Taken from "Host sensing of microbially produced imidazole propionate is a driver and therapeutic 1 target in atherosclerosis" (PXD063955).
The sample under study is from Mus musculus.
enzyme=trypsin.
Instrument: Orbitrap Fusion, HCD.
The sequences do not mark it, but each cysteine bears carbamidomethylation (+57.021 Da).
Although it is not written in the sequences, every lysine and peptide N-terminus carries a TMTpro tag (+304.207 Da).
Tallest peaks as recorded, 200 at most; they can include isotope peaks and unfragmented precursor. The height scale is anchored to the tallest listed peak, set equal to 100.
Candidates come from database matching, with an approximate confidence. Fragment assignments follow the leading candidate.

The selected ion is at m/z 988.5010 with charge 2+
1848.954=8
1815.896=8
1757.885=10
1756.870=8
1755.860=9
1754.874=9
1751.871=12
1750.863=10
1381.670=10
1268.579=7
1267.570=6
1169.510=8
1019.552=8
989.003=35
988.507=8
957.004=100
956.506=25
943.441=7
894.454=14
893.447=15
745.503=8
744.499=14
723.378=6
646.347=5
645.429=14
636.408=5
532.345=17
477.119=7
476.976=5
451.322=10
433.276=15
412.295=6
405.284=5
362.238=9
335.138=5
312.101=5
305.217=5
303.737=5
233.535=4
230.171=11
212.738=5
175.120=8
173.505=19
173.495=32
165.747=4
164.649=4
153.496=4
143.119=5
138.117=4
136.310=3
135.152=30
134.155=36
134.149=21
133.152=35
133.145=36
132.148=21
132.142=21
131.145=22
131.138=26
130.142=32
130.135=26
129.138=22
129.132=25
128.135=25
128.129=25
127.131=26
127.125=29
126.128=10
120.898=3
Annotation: 126.128: reporter ion; 127.125: reporter ion; 127.131: reporter ion; 128.129: reporter ion; 128.135: reporter ion; 129.132: reporter ion; 129.138: reporter ion; 130.135: reporter ion; 130.142: reporter ion; 131.138: reporter ion; 131.145: reporter ion; 132.142: reporter ion; 132.148: reporter ion; 133.145: reporter ion; 133.152: reporter ion; 134.149: reporter ion; 134.155: reporter ion; 135.152: reporter ion; 175.120: y1; 305.217: whole tag; 362.238: b1; 405.284: a2; 433.276: b2; 532.345: b3; 645.429: b4; 723.378: y6; 744.499: b5; 745.503: b5 iso1; 893.447: y8-CH4SO; 894.454: y8-CH4SO iso1; 956.506: parent-CH4SO^2; 988.507: parent^2; 1019.552: b7
Likeliest peptide: GAVLVCDM(ox)SSNFLSR
Estimated confidence: 0.99
Calculated monoisotopic mass: 1974.9828 Da
Backbone bonds with an ion: 8 of 14
Protein's organism: Mus musculus
Neutral mass: 1974.987 Da
Order not fixed by the main ion series: C6-D7, M8-S9, S10-S14